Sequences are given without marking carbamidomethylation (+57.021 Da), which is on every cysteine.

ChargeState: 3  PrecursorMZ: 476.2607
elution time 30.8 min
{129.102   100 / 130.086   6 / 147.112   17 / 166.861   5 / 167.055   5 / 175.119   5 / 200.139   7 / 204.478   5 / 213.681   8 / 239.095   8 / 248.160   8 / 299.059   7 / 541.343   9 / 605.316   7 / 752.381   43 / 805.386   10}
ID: unknown
Neutral mass: 1425.760 Da

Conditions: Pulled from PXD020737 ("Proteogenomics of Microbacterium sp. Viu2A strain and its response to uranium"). In terms of species, the sample is from Microbacterium sp. Proteolysis was carried out with trypsin. Which instrument? Q Exactive HF.